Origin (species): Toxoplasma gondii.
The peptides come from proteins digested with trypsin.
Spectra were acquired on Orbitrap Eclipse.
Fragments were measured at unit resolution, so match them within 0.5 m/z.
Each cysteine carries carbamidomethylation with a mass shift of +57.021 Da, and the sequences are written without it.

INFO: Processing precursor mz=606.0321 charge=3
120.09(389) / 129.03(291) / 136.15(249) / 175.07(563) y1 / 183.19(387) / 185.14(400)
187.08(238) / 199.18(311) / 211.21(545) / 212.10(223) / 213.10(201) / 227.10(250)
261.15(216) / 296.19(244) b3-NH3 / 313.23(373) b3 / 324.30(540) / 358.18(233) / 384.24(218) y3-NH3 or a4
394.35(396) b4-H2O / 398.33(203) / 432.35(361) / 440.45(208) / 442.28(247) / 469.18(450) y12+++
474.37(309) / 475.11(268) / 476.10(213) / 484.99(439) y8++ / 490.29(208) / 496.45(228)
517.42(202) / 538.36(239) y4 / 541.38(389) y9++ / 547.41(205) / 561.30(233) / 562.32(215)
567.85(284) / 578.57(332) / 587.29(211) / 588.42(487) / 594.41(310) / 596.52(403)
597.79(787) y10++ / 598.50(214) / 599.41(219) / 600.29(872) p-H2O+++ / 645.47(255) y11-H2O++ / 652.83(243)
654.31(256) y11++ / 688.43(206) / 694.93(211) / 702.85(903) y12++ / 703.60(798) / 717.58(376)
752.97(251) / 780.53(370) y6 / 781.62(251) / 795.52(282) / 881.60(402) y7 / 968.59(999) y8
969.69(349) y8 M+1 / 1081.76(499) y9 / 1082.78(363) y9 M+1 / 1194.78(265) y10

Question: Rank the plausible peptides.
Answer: QALVPLLLSTNQHLLR
Confidence: very high, 99%

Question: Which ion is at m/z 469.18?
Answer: Assignment for m/z 469.18: y12+++, i.e. the last 12 residues (PLLLSTNQHLLR), charge 3+.

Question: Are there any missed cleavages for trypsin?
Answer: Zero missed sites.

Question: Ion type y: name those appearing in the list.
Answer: y1, y4, y6, y7, y8, y9, y10, y11 and y12.

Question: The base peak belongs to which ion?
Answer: The peak at m/z 968.59 belongs to y8, i.e. the last 8 residues (STNQHLLR), charge 1+.